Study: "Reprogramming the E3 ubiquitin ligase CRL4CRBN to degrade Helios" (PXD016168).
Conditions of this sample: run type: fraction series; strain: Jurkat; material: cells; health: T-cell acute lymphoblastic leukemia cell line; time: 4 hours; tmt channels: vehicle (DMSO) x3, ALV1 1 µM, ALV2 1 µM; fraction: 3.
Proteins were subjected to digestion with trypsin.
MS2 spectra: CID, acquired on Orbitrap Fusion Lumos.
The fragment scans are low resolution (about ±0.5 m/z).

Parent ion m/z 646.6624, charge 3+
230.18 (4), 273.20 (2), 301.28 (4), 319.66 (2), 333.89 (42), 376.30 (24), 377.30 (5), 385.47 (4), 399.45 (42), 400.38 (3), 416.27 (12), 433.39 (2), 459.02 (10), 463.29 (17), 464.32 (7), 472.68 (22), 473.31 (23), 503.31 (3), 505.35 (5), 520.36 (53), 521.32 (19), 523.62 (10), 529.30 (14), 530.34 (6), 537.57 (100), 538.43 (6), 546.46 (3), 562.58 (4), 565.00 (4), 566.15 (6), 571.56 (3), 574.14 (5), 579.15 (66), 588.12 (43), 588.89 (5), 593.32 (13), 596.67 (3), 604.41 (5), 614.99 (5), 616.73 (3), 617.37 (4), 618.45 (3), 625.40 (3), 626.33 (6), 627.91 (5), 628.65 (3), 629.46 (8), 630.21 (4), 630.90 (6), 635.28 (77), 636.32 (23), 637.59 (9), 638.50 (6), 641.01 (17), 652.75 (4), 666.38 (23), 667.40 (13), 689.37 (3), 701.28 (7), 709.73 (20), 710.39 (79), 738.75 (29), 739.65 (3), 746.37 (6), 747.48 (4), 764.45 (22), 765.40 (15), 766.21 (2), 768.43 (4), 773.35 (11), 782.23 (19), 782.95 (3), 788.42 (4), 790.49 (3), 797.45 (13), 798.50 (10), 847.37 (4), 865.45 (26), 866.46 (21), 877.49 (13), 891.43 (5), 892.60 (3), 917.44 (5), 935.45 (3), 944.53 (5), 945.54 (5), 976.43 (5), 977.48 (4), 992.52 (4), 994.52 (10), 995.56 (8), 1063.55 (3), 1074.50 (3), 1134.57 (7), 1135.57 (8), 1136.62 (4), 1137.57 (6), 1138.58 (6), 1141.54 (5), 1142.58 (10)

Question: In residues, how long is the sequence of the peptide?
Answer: Peptide length = 13 residues.

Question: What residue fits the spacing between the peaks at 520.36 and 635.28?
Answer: With a residue mass of 115.03, aspartate (D) matches the gap of 114.92.

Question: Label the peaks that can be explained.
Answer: 273.20 [a1], 301.28 [b1], 333.89 [b4 2+], 376.30 [y1], 377.30 [y1 iso1], 399.45 [b5 2+], 433.39 [y6 2+], 463.29 [y2], 464.32 [y2 iso1], 472.68 [b6 2+], 503.31 [y3-NH3], 520.36 [y3], 521.32 [y3 iso1], 529.30 [b3], 530.34 [b3 iso1], 537.57 [b7 2+], 588.12 [b8 2+], 617.37 [y4-H2O], 635.28 [y4], 636.32 [y4 iso1], 641.01 [parent-H2O 3+], 666.38 [b4], 667.40 [b4 iso1], 709.73 [b10 2+], 738.75 [b11 2+], 746.37 [y5-H2O], 764.45 [y5], 782.23 [b12 2+], 797.45 [b5], 865.45 [y6], 944.53 [b6], 994.52 [y7], 1141.54 [y8]

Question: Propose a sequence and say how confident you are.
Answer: [TMT6plex]-AVEHMFETEDGSK[TMT6plex]
Match probability: 99%

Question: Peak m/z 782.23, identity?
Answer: The ion b12 2+ gives the peak at m/z 782.23; it corresponds to the first 12 residues (AVEHMFETEDGS), charge 2+.

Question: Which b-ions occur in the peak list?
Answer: b1, b3, b4, b5, b6, b7, b8, b10, b11 and b12.